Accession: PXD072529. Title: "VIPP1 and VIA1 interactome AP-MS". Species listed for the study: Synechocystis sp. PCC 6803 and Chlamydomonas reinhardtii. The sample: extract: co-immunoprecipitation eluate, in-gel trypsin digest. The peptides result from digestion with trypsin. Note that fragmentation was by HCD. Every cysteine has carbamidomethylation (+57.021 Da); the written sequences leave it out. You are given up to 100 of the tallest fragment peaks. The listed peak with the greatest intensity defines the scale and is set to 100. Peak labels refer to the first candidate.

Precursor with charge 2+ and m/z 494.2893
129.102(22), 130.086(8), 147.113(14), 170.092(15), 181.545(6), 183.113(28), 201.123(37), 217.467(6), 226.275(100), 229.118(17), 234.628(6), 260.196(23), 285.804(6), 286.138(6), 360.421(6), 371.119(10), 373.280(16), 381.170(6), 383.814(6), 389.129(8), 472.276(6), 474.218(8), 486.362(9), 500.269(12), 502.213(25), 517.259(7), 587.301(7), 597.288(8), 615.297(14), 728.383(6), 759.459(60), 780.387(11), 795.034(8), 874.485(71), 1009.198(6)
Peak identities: 129.102 y1-H2O, 130.086 y1-NH3, 147.113 y1, 201.123 a2, 229.118 b2, 260.196 y2, 286.138 b3, 373.280 y3, 389.129 DGSE internal, 474.218 a5, 486.362 y4, 502.213 b5, 587.301 a6, 597.288 b6-H2O, 615.297 b6, 728.383 b7, 759.459 y7, 874.485 y8
Likeliest peptide: LDGSELLLK
How sure: high, 99%
PTMs: none | Molecular formula: C44H78N10O15 | Monoisotopic mass: 986.5648 Da | Precursor error: -0.8 ppm | Explained intensity: 59% | Taxon: Chlamydomonas reinhardtii | Neutral mass: 986.564 Da | Stretches of unproven order: S4-E5